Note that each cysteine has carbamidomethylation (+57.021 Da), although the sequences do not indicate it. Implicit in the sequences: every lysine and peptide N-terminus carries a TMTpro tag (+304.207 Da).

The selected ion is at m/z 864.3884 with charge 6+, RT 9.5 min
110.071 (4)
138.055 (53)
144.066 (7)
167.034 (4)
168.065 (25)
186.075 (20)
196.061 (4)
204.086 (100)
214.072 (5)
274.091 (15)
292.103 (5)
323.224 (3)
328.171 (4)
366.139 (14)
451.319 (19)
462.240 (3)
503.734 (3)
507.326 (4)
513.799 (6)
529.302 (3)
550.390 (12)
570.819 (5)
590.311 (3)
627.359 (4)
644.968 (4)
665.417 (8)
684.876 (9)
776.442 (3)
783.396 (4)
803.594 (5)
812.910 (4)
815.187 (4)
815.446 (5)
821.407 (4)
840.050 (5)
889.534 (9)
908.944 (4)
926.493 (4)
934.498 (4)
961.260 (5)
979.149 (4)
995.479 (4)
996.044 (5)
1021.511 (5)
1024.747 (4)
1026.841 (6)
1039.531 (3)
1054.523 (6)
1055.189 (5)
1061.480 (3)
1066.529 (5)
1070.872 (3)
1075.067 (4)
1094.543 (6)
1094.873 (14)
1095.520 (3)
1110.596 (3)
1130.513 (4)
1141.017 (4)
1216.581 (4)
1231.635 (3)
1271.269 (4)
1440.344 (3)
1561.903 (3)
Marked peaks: 451.319 is y1 +K | 550.390 is y2 +V | 665.417 is y3 +D | 926.493 is y5 +TC | 1231.635 is y8 +GTF | 1095.520 is y16++ | 776.442 is b5 | 889.534 is b6 +I | 513.799 is b7++ +H | 570.819 is b8++ +N | 627.359 is b9++ +L | 684.876 is b10++ +D | 138.055 is ox HexNAc fragment | 144.066 is ox HexNAc fragment | 168.065 is ox HexNAc-2H2O | 186.075 is ox HexNAc-H2O | 204.086 is ox HexNAc | 366.139 is ox HexHexNAc | 1026.841 is Y0+++ | 1094.543 is Y1+++ | 110.071 is immonium H | 1094.873 is Y1+++ isotope
Top candidate: DGSIVIHNLDYSDNGTFTCDVK carrying about 2102 Da of N-glycan of unsettled composition, taking the precursor as the M+1 isotope peak (prob. 90%)

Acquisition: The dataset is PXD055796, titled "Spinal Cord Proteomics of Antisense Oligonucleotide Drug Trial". The biological source of the sample is Homo sapiens. Sample conditions: run type: fraction series; material: spinal cord tissue; extract: high-pH reversed-phase peptide fraction; fraction: 60. Peptides were produced with trypsin as the protease. The peptide ions were fragmented by HCD; the mass spectrometer was Orbitrap Astral.